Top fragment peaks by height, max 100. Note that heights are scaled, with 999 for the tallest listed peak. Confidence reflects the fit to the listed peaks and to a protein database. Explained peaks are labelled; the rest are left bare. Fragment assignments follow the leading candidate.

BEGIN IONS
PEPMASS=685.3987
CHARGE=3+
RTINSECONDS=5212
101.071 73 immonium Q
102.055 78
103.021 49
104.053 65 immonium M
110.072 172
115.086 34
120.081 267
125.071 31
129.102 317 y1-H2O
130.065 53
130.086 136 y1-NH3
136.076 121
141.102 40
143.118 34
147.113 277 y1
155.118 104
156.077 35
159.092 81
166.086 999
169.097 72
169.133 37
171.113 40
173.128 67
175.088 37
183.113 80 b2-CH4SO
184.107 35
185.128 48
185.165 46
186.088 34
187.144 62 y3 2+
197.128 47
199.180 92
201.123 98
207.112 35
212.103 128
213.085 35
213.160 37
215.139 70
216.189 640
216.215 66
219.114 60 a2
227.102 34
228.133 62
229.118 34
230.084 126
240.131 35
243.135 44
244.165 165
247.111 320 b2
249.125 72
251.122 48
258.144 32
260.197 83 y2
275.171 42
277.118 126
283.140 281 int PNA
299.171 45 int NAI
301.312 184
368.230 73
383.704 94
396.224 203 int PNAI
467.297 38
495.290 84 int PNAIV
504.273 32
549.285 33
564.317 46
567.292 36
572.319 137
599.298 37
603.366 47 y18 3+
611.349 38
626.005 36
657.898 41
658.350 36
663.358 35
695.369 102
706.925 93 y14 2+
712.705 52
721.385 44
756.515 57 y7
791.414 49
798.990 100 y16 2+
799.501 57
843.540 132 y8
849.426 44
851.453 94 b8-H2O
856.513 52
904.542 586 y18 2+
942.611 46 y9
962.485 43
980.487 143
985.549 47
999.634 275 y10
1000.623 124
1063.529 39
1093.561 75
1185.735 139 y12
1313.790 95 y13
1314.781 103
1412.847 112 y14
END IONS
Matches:
  VM(ox)PNAIVQSVGVSGGRLLIK (confident)
Modifications: oxidation on M2
Molecular formula: C90H160N26O26S
Backbone bonds with an ion: 12 of 19
Order not shown by the fragments: V1-M2, P3-N4, A5-I6, S9-V10, G14-L17

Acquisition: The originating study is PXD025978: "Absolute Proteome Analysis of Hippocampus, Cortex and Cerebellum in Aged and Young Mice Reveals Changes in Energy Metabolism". Derived from Mus musculus. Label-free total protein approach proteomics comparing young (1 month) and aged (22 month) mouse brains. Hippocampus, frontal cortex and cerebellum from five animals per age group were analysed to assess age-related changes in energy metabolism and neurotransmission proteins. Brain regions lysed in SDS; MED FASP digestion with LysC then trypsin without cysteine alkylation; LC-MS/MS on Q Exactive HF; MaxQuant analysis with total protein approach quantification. Recorded for this sample: strain: C57BL/10J; extract: SDS lysate, MED FASP LysC and trypsin digest. Peptides were produced with trypsin as the protease. Instrument: Q Exactive HF; fragmentation: HCD.